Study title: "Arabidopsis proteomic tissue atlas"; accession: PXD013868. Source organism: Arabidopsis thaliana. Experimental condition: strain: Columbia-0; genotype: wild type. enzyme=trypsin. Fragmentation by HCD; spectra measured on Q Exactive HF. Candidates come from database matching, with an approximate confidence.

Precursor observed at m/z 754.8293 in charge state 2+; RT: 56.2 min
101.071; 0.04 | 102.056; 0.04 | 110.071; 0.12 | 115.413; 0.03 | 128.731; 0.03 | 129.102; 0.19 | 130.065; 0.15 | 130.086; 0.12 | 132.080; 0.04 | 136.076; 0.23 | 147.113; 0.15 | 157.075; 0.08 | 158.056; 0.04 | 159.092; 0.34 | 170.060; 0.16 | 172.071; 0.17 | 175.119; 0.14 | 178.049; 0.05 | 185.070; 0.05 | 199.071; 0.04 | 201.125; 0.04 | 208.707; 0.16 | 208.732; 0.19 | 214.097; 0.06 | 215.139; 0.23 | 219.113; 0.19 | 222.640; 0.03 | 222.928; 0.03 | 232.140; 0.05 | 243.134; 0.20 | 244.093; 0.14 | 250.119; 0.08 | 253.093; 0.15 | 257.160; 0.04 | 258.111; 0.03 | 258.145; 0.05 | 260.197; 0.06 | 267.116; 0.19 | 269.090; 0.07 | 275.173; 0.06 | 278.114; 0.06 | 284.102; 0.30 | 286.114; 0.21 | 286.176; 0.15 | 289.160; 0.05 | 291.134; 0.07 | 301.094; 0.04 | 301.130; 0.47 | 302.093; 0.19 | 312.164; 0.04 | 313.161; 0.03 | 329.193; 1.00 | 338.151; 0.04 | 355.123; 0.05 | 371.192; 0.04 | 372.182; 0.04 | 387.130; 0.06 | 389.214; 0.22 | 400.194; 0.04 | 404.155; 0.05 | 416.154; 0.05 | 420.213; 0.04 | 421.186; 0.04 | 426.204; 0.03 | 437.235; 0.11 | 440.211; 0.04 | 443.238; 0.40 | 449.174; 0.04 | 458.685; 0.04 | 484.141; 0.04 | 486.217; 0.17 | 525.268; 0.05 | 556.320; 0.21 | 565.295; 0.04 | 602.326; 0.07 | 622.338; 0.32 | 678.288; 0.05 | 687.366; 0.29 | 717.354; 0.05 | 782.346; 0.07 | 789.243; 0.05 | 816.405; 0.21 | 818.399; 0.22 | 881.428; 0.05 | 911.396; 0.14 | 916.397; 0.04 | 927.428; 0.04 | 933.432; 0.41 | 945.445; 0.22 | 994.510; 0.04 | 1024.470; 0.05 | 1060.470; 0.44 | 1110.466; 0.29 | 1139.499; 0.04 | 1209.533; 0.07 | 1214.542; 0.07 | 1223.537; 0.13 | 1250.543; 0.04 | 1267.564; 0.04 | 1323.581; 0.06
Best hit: GNNYDEEMLNPGR
Estimated confidence: 0.90
Modifications: none
Elemental formula: C61H93N19O24S
Calculated mass: 1507.6362 Da
Cleavages seen: 11 of 12
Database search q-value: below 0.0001
Ion assignments: imm. E = 102.06, imm. Y = 136.08, b(2) = 172.07, y(1) = 175.12, y(2) = 232.14, b(3)-NH3 = 269.09, b(3) = 286.11, y(3)-NH3 = 312.16, y(3) = 329.19, y(7)-NH3 2+ = 400.19, a(4) = 421.19, y(4) = 443.24, b(4) = 449.17, y(5) = 556.32, y(6) = 687.37, y(7) = 816.41, y(8)-H2O = 927.43, y(8) = 945.45, y(9) = 1060.47, y(10) = 1223.54